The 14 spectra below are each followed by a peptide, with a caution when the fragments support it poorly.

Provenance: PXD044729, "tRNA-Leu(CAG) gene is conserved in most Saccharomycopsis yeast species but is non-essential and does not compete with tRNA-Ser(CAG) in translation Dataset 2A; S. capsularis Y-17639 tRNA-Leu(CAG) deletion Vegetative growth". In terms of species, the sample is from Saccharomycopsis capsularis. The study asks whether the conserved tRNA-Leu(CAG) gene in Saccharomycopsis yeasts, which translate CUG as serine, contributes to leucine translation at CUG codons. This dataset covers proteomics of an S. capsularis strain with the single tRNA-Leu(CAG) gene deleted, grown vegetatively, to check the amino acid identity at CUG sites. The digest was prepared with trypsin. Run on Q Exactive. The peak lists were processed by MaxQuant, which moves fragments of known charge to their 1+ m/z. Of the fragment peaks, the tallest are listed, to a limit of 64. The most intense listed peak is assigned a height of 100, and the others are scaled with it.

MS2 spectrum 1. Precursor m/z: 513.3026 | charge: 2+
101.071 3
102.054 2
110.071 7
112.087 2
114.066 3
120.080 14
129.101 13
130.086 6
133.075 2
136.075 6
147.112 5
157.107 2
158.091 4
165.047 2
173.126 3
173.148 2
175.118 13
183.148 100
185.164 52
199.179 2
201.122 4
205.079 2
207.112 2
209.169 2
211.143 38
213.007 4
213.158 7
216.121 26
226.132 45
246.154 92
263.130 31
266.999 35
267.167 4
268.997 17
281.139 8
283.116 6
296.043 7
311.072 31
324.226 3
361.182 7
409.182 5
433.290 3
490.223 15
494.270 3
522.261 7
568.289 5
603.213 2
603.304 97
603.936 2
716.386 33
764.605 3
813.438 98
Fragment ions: 175.118: y1; 246.154: y2; 361.182: y3; 490.223: y4; 603.304: y5; 716.386: y6; 813.438: y7; 213.158: b2; 157.107: y1-H2O; 158.091: y1-NH3; 185.164: a2; 183.148: internal-IP-CO; 211.143: internal-IP; 324.226: internal-IPI; 568.289: internal-PIIED; 102.054: imm(E); 112.087: imm(R-NH3)
Suggested sequence: VIPIIEDAR
ID confidence: 0.99
Next best: none close
Theoretical neutral mass: 1024.5917 Da
Bond coverage: 7 of 8
From protein: rRNA 2'-O-methyltransferase fibrillarin (DASC09_015990, A0AAV5QIP0)
Measured neutral mass: 1024.591 Da
Cleavage: one end was not made by the enzyme

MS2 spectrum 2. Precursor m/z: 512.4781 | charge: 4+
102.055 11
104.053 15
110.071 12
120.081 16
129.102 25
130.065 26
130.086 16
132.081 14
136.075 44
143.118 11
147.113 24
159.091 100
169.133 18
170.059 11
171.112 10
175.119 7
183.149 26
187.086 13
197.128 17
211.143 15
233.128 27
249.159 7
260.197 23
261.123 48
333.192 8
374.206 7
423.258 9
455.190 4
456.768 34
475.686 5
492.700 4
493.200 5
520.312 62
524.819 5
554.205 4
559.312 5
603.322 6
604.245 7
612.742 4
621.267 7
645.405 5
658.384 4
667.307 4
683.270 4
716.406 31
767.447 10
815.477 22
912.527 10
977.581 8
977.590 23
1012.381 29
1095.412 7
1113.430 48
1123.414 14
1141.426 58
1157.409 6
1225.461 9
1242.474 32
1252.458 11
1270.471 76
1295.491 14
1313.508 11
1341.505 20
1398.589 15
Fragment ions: 147.113: y1; 260.197: y2; 423.258: y3; 520.312: y4; 1398.589: y12; 1141.426: b11; 1270.471: b12; 1341.505: b13; 129.102: y1-H2O; 130.086: y1-NH3; 1123.414: b11-H2O; 1252.458: b12-H2O; 1113.430: a11; 1242.474: a12; 1313.508: a13; 233.128: internal-PY-CO; 261.123: internal-PY; 374.206: internal-PYI; 102.055: imm(E); 104.053: imm(M); 136.075: imm(Y); 159.091: imm(W)
Suggested sequence: YGPSLMPGGNEEAWPYIK, carrying a calcium ion in place of two protons (+37.947 Da) at an undetermined site
ID confidence: 0.40
Next best: none close
Measured neutral mass: 2045.883 Da

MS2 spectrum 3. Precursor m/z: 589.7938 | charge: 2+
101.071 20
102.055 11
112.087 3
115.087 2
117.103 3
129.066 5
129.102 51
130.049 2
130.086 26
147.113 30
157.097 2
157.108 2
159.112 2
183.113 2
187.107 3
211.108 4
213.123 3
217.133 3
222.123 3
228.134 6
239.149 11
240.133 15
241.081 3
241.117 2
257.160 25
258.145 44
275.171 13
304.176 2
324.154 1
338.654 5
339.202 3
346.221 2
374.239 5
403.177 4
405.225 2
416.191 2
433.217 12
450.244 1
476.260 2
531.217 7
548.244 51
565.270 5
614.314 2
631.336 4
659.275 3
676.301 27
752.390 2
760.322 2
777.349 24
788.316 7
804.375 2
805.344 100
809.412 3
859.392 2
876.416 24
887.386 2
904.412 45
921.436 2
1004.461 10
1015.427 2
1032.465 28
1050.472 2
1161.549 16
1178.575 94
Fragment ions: none
Suggested sequence: unknown
Measured neutral mass: 1177.573 Da

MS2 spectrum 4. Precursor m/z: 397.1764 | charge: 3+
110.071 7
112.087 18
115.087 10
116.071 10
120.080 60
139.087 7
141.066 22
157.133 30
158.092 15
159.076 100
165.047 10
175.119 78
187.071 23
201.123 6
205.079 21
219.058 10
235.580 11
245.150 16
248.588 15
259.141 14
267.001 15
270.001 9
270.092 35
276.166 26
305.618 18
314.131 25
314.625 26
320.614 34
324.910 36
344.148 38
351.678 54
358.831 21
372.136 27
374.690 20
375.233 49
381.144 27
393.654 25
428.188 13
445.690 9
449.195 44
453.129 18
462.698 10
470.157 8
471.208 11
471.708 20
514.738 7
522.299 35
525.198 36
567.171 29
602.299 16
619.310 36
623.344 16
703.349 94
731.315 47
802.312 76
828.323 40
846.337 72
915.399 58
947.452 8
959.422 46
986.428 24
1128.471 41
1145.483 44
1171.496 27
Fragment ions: 175.119: y1; 276.166: y2; 375.233: y3; 522.299: y4; 623.344: y5; 445.690: y7++; 358.831: y9+++; 187.071: b2; 453.129: b4; 567.171: b5; 158.092: y1-NH3; 259.141: y2-NH3; 986.428: y8-NH3; 159.076: a2; 112.087: imm(R-NH3); 120.080: imm(F)
Suggested sequence: DALDNTFVTR with a calcium ion in place of two protons (+37.947 Da); the site is not settled
ID confidence: 0.90
Next best: none close
From protein: 40S ribosomal protein S4 (DASC09_021130, A0AAV5QIW6)
Measured neutral mass: 1188.507 Da

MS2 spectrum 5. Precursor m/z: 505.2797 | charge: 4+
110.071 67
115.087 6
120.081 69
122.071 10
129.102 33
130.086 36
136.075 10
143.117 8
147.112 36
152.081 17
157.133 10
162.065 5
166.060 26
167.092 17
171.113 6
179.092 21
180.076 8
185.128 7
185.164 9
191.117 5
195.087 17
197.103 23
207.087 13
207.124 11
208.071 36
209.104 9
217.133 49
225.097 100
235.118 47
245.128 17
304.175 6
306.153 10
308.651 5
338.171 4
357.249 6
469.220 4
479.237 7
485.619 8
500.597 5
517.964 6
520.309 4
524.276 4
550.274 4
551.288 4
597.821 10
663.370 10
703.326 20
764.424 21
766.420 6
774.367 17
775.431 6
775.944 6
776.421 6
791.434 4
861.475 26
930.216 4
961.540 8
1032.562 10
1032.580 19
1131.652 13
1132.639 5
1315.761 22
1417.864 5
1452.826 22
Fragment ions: none
Suggested sequence: unknown
Measured neutral mass: 2017.090 Da

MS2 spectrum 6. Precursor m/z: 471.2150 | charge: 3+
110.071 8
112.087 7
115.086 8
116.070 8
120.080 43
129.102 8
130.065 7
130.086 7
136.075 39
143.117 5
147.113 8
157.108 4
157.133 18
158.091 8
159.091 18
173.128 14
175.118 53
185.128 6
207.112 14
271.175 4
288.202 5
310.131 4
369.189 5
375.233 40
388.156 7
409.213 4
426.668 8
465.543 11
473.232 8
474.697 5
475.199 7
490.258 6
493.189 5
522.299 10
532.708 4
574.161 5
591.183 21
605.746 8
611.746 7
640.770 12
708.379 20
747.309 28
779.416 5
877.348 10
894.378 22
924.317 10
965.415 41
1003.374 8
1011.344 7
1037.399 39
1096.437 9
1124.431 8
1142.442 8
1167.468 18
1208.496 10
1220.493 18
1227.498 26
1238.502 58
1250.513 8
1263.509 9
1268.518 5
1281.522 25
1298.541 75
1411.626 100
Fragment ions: 175.118: y1; 288.202: y2; 375.233: y3; 1227.498: y9; 1298.541: y10; 185.128: b2; 1037.399: b8; 1124.431: b9; 157.108: y1-H2O; 158.091: y1-NH3; 271.175: y2-NH3; 474.697: y7-H2O++; 605.746: y9-NH3++; 1281.522: y10-NH3; 640.770: y10-H2O++; 1220.493: b10-NH3; 157.133: a2; 1096.437: a9; 465.543: p-NH3+++; 1411.626: p; 112.087: imm(R-NH3); 120.080: imm(F); 136.075: imm(Y)
Suggested sequence: LAFNYQFDSIR + a calcium ion in place of two protons (+37.947 Da) (site open)
ID confidence: 0.90
Next best: none close
From protein: Lipid-binding protein (DASC09_013650, A0AAV5QI27)
Measured neutral mass: 1410.623 Da

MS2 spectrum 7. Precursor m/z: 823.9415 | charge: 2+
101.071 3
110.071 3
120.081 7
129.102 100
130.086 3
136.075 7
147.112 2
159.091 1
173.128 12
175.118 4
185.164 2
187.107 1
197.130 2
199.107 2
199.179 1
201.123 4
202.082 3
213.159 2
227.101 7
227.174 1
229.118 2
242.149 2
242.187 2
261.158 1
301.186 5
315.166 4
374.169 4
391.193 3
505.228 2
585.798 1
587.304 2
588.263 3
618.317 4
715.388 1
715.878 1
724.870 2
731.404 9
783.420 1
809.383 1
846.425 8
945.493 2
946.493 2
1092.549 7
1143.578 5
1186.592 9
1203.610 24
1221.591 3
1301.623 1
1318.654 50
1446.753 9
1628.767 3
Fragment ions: 391.193: y3; 505.228: y4; 618.317: y5; 731.404: y6; 846.425: y7; 945.493: y8; 1092.549: y9; 1221.591: y10; 1318.654: y11; 1446.753: y12; 201.123: b2; 374.169: y3-NH3; 1203.610: y10-H2O; 1301.623: y11-NH3; 783.420: b7-H2O; 173.128: a2; 199.107: internal-PE-CO; 199.179: internal-II-CO; 202.082: internal-NS; 227.101: internal-PE; 227.174: internal-II; 229.118: internal-DI; 242.187: internal-LK; 315.166: internal-INS; 588.263: internal-PEFVD; 120.081: imm(F)
Suggested sequence: SLKPEFVDIINSRE
ID confidence: 0.99
Next best: none close
Theoretical neutral mass: 1645.8675 Da
Bond coverage: 10 of 13
From protein: Triosephosphate isomerase (DASC09_015520, A0AAV5QHG6)
Measured neutral mass: 1645.868 Da
Cleavage: one end was not made by the enzyme

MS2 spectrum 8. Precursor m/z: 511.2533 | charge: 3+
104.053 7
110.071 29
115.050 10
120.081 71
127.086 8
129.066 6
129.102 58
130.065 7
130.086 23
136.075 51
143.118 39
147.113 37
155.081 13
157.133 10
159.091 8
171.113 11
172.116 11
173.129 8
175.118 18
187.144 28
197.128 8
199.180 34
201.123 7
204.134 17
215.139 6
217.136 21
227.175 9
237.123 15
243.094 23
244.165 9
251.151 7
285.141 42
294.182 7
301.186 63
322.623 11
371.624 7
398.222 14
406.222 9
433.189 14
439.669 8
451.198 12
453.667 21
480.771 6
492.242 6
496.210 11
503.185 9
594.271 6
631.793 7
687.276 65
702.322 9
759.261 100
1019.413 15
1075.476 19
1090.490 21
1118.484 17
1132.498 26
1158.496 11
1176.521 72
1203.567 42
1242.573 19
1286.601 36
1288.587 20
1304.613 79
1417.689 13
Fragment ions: 147.113: y1; 204.134: y2; 301.186: y3; 1203.567: y10; 1304.613: y11; 1417.689: y12; 115.050: b2; 492.242: b5; 759.261: b7; 1019.413: b9; 1118.484: b10; 129.102: y1-H2O; 130.086: y1-NH3; 1286.601: y11-H2O; 1090.490: a10; 127.086: internal-PG-CO; 143.118: internal-GL-CO; 155.081: internal-PG; 171.113: internal-GL; 187.144: internal-LT-CO; 197.128: internal-LT-H2O; 215.139: internal-LT; 120.081: imm(F); 136.075: imm(Y)
Suggested sequence: GGLTYNDFLVLPGK and a calcium ion in place of two protons (+37.947 Da), position not fixed by the fragments
ID confidence: 0.90
Next best: none close
From protein: Inosine-5'-monophosphate dehydrogenase (DASC09_019600, A0AAV5QJG9)
Measured neutral mass: 1530.738 Da

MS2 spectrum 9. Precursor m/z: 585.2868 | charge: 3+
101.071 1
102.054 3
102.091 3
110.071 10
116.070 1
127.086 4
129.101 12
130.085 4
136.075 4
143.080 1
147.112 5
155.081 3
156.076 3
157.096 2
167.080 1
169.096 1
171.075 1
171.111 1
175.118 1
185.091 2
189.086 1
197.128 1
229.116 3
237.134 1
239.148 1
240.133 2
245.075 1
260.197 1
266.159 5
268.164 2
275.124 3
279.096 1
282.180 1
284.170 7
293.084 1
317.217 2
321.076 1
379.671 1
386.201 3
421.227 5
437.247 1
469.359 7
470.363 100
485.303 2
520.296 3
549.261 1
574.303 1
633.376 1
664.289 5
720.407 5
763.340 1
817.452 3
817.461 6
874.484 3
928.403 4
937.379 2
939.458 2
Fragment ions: 147.112: y1; 284.170: y2; 421.227: y3; 520.296: y4; 633.376: y5; 720.407: y6; 817.461: y7; 874.484: y8; 386.201: b3; 549.261: b4; 664.289: b5; 937.379: b8; 129.101: y1-H2O; 130.085: y1-NH3; 266.159: y2-H2O; 239.148: b2-H2O; 240.133: b2-NH3; 185.091: b3-NH3++; 437.247: internal-SIVH; 101.071: imm(Q); 102.054: imm(E); 110.071: imm(H); 136.075: imm(Y)
Suggested sequence: KQEYDESGPSIVHHK
ID confidence: 0.99
Next best: none close
Theoretical neutral mass: 1752.8431 Da
Bond coverage: 11 of 14
From protein: Actin (DASC09_057600, A0AAV5QV75)
Measured neutral mass: 1752.839 Da
Cleavage: one end was not made by the enzyme

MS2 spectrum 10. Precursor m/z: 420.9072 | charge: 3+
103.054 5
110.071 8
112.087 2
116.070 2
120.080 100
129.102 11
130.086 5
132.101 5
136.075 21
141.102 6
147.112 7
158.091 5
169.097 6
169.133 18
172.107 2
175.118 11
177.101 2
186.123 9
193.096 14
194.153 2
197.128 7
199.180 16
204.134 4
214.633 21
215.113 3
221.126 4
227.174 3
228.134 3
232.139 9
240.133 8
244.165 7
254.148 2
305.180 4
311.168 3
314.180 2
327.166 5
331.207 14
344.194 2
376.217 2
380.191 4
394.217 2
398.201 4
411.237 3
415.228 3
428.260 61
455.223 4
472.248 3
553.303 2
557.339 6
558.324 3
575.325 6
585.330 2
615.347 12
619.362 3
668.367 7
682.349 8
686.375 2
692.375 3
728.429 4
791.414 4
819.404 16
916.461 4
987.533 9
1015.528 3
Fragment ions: 175.118: y1; 232.139: y2; 331.207: y3; 428.260: y4; 214.633: y4++; 575.325: y5; 344.194: b3; 415.228: b4; 472.248: b5; 585.330: b6; 686.375: b7; 158.091: y1-NH3; 215.113: y2-NH3; 314.180: y3-NH3; 411.237: y4-NH3; 327.166: b3-NH3; 398.201: b4-NH3; 455.223: b5-NH3; 668.367: b7-H2O; 557.339: a6; 169.133: internal-PV-CO; 197.128: internal-PV; 254.148: internal-PVG; 112.087: imm(R-NH3); 120.080: imm(F)
Suggested sequence: SAK(cam)AGLTFPVGR
ID confidence: 0.70
Next best: none close
Measured neutral mass: 1259.700 Da

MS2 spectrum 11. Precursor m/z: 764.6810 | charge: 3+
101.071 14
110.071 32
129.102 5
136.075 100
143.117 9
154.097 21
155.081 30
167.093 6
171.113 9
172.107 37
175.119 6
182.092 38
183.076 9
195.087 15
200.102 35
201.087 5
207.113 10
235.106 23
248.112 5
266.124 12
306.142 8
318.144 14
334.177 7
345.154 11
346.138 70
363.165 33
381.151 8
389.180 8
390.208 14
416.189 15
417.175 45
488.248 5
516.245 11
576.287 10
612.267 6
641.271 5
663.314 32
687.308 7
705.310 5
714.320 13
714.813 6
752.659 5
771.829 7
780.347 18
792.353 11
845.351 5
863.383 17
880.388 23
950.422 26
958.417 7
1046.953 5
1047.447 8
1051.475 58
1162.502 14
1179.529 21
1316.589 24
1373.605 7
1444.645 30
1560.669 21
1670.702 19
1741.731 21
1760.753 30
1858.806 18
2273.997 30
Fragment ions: 175.119: y1; 390.208: y4; 576.287: y5; 663.314: y6; 792.353: y7; 863.383: y8; 950.422: y9; 1051.475: y10; 1179.529: y11; 1316.589: y12; 1373.605: y13; 687.308: y13++; 1444.645: y14; 780.347: y15++; 880.388: y17++; 1858.806: y18; 1046.953: y20++; 200.102: b2; 363.165: b3; 1162.502: y11-NH3; 714.320: y14-NH3++; 771.829: y15-NH3++; 1670.702: y16-H2O; 1741.731: y17-H2O; 182.092: b2-H2O; 183.076: b2-NH3; 345.154: b3-H2O; 346.138: b3-NH3; 416.189: b4-H2O; 417.175: b4-NH3; 516.245: b5-NH3; 958.417: b10-H2O; 612.267: b12-H2O++; 101.071: a1; 172.107: a2; 143.117: internal-AV-CO; 167.093: internal-GH-CO; 171.113: internal-AV; 195.087: internal-GH; 201.087: internal-AE; 207.113: internal-AY-CO; 235.106: internal-AY; 266.124: internal-HQ; 306.142: internal-AYA; 334.177: internal-YAV; 381.151: internal-N(deam)AGH; 110.071: imm(H); 136.075: imm(Y); 1047.447: y20++ 13C
Suggested sequence: QAYAVAEN(deam)AGHQTSAESWGTGR
ID confidence: 0.98
Next best: none close
Theoretical neutral mass: 2291.0203 Da
Bond coverage: 17 of 21
From protein: L2 (DASC09_023710, A0AAV5QK44)
Measured neutral mass: 2291.021 Da

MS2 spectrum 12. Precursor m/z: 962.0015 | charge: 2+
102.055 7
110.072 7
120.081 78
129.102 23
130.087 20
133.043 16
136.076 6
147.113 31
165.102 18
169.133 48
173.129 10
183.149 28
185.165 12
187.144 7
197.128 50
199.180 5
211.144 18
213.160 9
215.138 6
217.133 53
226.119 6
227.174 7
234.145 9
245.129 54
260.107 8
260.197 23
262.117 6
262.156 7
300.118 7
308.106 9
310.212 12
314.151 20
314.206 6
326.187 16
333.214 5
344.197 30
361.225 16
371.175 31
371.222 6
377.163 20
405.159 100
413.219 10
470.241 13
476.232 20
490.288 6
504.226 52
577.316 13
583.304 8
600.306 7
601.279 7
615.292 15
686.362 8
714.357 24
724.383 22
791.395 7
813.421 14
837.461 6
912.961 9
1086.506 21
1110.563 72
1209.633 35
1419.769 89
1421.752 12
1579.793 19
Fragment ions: 147.113: y1; 490.288: y4; 577.316: y5; 724.383: y6; 837.461: y7; 1110.563: y10; 1209.633: y11; 1419.769: y13; 1579.793: y14; 197.128: b2; 344.197: b3; 504.226: b4; 601.279: b5; 714.357: b6; 813.421: b7; 129.102: y1-H2O; 130.087: y1-NH3; 371.222: y3-H2O; 326.187: b3-H2O; 169.133: a2; 476.232: a4; 686.362: a6; 183.149: internal-PI-CO; 185.165: internal-IV-CO; 211.144: internal-PI; 213.160: internal-IV; 217.133: internal-PF-CO; 245.129: internal-PF; 308.106: internal-FC(cam); 310.212: internal-PIV; 371.175: internal-C(cam)PI; 405.159: internal-PFC(cam); 470.241: internal-C(cam)PIV; 583.304: internal-PIVGSE; 615.292: internal-PFC(cam)PI; 102.055: imm(E); 120.081: imm(F); 133.043: imm(C(cam))
Suggested sequence: VPFC(cam)PIVGSEIFSTE(me)VK
ID confidence: 0.50
Next best: none close
Measured neutral mass: 1921.988 Da

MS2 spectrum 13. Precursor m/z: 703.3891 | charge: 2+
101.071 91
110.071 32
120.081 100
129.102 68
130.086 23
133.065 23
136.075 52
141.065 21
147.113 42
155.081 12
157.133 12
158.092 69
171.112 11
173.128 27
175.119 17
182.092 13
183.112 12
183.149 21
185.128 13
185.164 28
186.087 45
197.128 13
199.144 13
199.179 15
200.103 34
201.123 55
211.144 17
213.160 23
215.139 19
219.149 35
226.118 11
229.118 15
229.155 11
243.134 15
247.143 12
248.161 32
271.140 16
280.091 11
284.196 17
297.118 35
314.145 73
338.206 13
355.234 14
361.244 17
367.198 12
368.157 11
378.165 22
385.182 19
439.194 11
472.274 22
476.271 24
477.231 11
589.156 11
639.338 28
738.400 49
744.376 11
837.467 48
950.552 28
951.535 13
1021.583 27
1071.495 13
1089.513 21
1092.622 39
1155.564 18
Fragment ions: 147.113: y1; 248.161: y2; 361.244: y3; 476.271: y4; 639.338: y5; 738.400: y6; 837.467: y7; 950.552: y8; 1021.583: y9; 1092.622: y10; 186.087: b2; 314.145: b3; 385.182: b4; 129.102: y1-H2O; 130.086: y1-NH3; 297.118: b3-NH3; 368.157: b4-NH3; 439.194: b5-NH3; 158.092: a2; 271.140: internal-AQA; 284.196: internal-ALV; 355.234: internal-AALV; 378.165: internal-VYD; 477.231: internal-VVYD; 101.071: imm(Q); 136.075: imm(Y)
Suggested sequence: NAQAALVVYDITK
ID confidence: 0.99
Next best: none close
Theoretical neutral mass: 1404.7613 Da
Bond coverage: 11 of 12
From protein: Rab family GTPase (DASC09_031850, A0AAV5QLM6)
Measured neutral mass: 1404.764 Da

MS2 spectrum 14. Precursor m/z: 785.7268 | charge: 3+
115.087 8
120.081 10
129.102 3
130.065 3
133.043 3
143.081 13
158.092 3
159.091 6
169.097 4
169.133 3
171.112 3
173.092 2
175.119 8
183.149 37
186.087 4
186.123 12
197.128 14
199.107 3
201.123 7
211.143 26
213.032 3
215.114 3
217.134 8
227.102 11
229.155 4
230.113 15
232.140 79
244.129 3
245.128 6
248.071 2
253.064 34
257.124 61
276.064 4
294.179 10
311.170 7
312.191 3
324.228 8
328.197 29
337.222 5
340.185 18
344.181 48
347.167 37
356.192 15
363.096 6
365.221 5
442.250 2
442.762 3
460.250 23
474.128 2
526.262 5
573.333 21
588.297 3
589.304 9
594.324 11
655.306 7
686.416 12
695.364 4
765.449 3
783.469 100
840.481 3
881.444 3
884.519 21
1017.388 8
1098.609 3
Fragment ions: 175.119: y1; 232.140: y2; 347.167: y3; 460.250: y4; 573.333: y5; 686.416: y6; 783.469: y7; 884.519: y8; 442.762: y8++; 1098.609: y10; 143.081: b2; 257.124: b3; 356.192: b4; 695.364: b7; 881.444: b8; 158.092: y1-NH3; 215.114: y2-NH3; 115.087: a2; 328.197: a4; 169.133: internal-VP-CO; 171.112: internal-TP-CO; 183.149: internal-PI-CO; 186.087: internal-AN; 197.128: internal-VP; 199.107: internal-TP; 201.123: internal-VT; 211.143: internal-PI; 248.071: internal-SC(cam); 276.064: internal-C(cam)D; 294.179: internal-TPL-H2O; 311.170: internal-NVP; 312.191: internal-TPL; 324.228: internal-PLL; 340.185: internal-PIE; 363.096: internal-SC(cam)D; 526.262: internal-PIEW; 655.306: internal-PIEWE; 133.043: imm(C(cam)); 159.091: imm(W)
Suggested sequence: AANVPIEWESC(cam)DVTPLLIN(deam)GR
ID confidence: 0.99
Next best: none close
Theoretical neutral mass: 2354.1576 Da
Bond coverage: 14 of 20
From protein: Isocitrate dehydrogenase [NAD] subunit 2, mitochondrial (DASC09_009100, A0AAV5QGK1)
Measured neutral mass: 2354.159 Da